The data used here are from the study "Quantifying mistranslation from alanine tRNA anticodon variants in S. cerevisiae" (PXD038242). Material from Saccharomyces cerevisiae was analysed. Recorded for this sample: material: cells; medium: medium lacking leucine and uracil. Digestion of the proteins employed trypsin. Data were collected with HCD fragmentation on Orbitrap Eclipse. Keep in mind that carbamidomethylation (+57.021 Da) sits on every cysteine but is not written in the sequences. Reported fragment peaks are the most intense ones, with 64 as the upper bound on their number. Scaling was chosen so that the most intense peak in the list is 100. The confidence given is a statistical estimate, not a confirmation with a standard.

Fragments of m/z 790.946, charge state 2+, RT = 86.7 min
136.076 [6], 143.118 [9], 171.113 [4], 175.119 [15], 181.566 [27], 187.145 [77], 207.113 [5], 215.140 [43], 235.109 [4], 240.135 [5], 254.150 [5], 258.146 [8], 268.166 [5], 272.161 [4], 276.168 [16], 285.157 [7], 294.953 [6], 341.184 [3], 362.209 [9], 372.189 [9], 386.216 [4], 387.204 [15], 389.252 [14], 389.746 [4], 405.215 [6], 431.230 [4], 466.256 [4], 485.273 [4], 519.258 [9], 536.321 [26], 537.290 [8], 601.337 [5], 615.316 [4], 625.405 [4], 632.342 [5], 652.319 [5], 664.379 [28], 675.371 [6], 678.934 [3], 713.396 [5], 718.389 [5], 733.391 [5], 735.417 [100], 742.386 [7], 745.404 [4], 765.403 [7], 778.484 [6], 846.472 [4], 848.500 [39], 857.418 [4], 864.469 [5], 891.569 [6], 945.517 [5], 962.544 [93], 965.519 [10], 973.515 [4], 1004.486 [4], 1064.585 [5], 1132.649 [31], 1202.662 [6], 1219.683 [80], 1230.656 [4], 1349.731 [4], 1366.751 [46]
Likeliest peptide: TLFSK[+42.0106]NIAQFLTR 0.99
Mods: acetylation on K5
Formula: C73H117N19O20
Calculated mass: 1579.8722 Da
Intensity explained: 81%
Bond coverage: 11 of 12
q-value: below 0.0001
Protein's organism: Saccharomyces cerevisiae
Order taken from the database: T1-L2
What each peak is:
143.118  immonium K(ac)
175.119  y1
187.145  a2
207.113  FS-CO internal
215.140  b2
235.109  FS internal
240.135  SK[+42.0106]-H2O internal
258.146  SK[+42.0106] internal
276.168  y2
285.157  K[+42.0106]N internal
362.209  b3
372.189  SK[+42.0106]N internal
387.204  FSK[+42.0106]-H2O internal
389.252  y3
405.215  FSK[+42.0106] internal
431.230  b4-H2O
485.273  SK[+42.0106]NI internal
519.258  FSK[+42.0106]N internal
536.321  y4
601.337  b5-H2O
664.379  y5
675.371  y11-NH3^2+
718.389  y6-NH3
733.391  b6
735.417  y6
846.472  b7
848.500  y7
945.517  y8-NH3
962.544  y8
1132.649  y9
1202.662  y10-NH3
1219.683  y10
1349.731  y11-NH3
1366.751  y11